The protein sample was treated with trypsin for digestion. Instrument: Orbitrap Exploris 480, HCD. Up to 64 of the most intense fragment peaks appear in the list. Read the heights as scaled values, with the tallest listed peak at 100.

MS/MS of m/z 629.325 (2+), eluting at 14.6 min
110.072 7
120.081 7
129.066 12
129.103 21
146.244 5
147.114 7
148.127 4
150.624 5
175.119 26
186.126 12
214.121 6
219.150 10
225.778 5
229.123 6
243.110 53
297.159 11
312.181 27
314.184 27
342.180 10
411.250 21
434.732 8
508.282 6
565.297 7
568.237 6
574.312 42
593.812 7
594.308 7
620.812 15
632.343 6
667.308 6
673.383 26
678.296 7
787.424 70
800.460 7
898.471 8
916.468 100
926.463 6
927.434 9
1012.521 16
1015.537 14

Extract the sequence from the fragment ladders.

Precursor record: m/z 629.325 | charge 2+ | neutral mass 1256.635 Da.

y series, C-terminal residue first, counted from water plus a proton (19.018):
y1 175.119: +156.101 = R
y2 312.181: +137.062 = H
y3 411.250: +99.069 = V
y4 574.312: +163.062 = Y
y5 673.383: +99.071 = V
y6 787.424: +114.041 = N
y7 916.468: +129.044 = E
y8 1015.537: +99.069 = V
Last y ion to whole peptide (MH+): 242.11 = a gap (could be N + Q, in either order)

b series from the N-terminal end, starting value H+ (1.007):
b ion 129.066: +128.059 = a gap (could be Q, or A + G, in either order)
b ion 243.110: +114.044 = N
b ion 342.180: +99.070 = V

Combined: (128.059 Da)NVENVYVHR. These steps give only the mass of each gap.

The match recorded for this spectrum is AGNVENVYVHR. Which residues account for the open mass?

128.059: AG, 128.059 by calculation
Total: 1256.626 Da calculated, 1256.635 Da from the precursor.

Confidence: firm
Explained peaks:
175.119  y1
312.181  y2
411.250  y3
574.312  y4
673.383  y5
787.424  y6
916.468  y7
1015.537  y8
565.297  y9++
593.812  y10++
129.066  b2
243.110  b3
342.180  b4
568.237  b6-NH3
667.308  b7-NH3
314.184  a4
620.812  precursor-NH3++
186.126  internal NV-CO
214.121  internal NV
110.072  imm. H
594.308  y10++ 13C